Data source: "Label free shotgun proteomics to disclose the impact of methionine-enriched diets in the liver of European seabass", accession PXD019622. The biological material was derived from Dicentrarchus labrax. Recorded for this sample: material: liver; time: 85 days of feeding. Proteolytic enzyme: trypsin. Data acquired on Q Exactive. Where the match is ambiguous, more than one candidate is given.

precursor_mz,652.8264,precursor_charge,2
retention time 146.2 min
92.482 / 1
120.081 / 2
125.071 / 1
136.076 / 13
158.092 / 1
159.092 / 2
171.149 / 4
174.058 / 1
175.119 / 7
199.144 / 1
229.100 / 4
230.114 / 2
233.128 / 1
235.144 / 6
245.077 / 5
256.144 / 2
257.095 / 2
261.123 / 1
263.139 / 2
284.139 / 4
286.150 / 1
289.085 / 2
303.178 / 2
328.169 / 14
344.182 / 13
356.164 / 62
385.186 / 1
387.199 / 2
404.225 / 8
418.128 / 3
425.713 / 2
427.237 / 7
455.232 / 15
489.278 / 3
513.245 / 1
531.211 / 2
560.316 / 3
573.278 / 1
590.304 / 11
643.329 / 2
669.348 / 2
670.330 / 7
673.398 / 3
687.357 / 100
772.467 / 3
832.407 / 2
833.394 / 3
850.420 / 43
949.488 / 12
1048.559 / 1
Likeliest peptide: C(+39.99)LVVYPWTQR (moderate, 75%)
Precursor neutral mass: 1303.638 Da
Fragment assignments: y1 +R = 175.119 | y2 +Q = 303.178 | y3 +T = 404.225 | y4 +W = 590.304 | y5 +P = 687.357 | y5^2 = 344.182 | y6 +Y = 850.420 | y6^2 = 425.713 | y7 +V = 949.488 | y8 +V = 1048.559 | b2 +C(+39.99)L = 257.095 | b3 +V = 356.164 | b4 +V = 455.232 | y1-NH3 = 158.092 | y2-NH3 = 286.150 | y3-NH3 = 387.199 | y4-NH3 = 573.278 | y5-H2O = 669.348 | y5-NH3 = 670.330 | y6-H2O = 832.407 | y6-NH3 = 833.394 | a2 = 229.100 | a3 = 328.169 | a4 = 427.237 | VV-CO internal = 171.149 | VV internal = 199.144 | TQ internal = 230.114 | YP-CO internal = 233.128 | VY-CO internal = 235.144 | PW-CO internal = 256.144 | YP internal = 261.123 | VY internal = 263.139 | PW internal = 284.139 | PWT internal = 385.186 | PWTQ internal = 513.245 | Imm-Y = 136.076 | Imm-W = 159.092